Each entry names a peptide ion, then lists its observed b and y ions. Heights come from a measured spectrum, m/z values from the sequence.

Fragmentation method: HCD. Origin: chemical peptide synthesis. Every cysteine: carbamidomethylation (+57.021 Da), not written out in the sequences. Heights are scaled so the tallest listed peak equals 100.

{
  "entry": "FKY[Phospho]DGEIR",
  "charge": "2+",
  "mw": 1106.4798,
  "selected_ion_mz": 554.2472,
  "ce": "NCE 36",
  "mz": [175.119,276.171,288.203,417.246,474.267,480.713,519.200,589.294,634.227,820.291,832.324,960.419],
  "I": [33,14,66,3,59,80,9,30,3,4,100,10],
  "ion": ["y1","b2","y2","y3","y4","y7++","b3","y5","b4","b6","y6","y7"]
}

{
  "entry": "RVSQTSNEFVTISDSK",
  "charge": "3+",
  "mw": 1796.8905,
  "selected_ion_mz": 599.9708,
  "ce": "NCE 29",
  "mz": [147.113,234.145,236.137,256.177,286.661,325.671,330.177,343.209,349.172,375.206,436.204,448.740,451.720,471.267,525.254,549.288,572.315,574.788,625.312,650.336,659.347,749.404,773.390,896.472,902.433,1025.515,1049.501,1139.558,1148.569],
  "I": [7,20,1,4,3,3,2,4,8,3,36,1,39,17,5,26,20,3,4,100,24,55,21,29,65,6,28,5,2],
  "ion": ["y1","y2","b4++","b2","b5++","y6++","b6++","b3","y3","y7++","y4","y8++","b8++","b4","b9++","y5","b5","b10++","b11++","y6","b6","y7","b7","y8","b8","y9","b9","y10","b10"]
}

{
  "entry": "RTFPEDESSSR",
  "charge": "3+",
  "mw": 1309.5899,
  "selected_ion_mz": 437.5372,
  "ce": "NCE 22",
  "mz": [175.119,218.611,251.642,258.156,262.151,283.132,316.164,340.646,349.183,373.677,405.224,436.215,453.694,481.714,502.277,565.258,631.320,680.285,746.347,809.327,875.389],
  "I": [4,5,21,6,8,2,7,5,27,8,100,77,11,2,2,25,34,42,31,5,7],
  "ion": ["y1","y4++","b4++","b2","y2","y5++","b5++","y6++","y3","b6++","b3","y4","y8++","b8++","b4","y5","b5","y6","b6","y7","b7"]
}

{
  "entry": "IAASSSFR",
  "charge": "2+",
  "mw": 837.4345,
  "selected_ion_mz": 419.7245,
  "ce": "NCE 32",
  "mz": [175.119,185.128,256.166,322.187,409.219,496.251,583.283,654.321,725.358],
  "I": [8,37,4,2,4,12,31,100,75],
  "ion": ["y1","b2","b3","y2","y3","y4","y5","y6","y7"]
}